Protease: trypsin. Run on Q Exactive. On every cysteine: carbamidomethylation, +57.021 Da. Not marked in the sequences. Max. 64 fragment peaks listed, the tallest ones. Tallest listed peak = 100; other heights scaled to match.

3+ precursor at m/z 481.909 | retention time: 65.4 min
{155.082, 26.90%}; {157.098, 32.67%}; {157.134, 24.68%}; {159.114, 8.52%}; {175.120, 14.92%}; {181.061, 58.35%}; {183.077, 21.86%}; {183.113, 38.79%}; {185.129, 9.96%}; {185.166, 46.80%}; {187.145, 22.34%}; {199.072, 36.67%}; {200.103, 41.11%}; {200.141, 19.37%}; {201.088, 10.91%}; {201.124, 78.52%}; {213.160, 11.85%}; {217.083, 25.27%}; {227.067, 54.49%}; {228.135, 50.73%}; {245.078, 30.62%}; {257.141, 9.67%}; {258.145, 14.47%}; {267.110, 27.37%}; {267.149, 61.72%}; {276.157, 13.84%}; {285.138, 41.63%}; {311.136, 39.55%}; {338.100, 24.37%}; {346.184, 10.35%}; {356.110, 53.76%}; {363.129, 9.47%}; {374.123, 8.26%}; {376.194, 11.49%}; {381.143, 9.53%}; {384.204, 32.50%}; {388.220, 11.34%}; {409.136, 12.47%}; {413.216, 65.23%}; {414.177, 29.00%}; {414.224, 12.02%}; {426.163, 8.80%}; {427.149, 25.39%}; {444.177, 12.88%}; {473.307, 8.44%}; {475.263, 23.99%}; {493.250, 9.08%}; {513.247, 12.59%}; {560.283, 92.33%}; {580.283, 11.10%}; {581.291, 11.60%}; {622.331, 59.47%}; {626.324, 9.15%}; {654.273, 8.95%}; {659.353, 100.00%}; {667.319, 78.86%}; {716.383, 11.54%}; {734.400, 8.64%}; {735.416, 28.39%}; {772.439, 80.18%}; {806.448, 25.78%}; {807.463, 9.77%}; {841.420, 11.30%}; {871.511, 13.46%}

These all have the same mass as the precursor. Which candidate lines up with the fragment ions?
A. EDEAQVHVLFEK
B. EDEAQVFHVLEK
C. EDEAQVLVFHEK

(C)

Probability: 0.99
Ion assignments: a2+ at 217.083, b2-H2O+ at 227.067, b2+ at 245.078, y2-H2O+ at 258.145, y2+ at 276.157, b3-H2O+ at 356.110, b3+ at 374.123, internal-VFH at 384.204, y3+ at 413.216, internal-FHE at 414.177, b4-H2O+ at 427.149, internal-DEAQ at 444.177, internal-VFHE at 513.247, y4+ at 560.283, b6-H2O+ at 654.273, y5+ at 659.353, y6+ at 772.439, y7+ at 871.511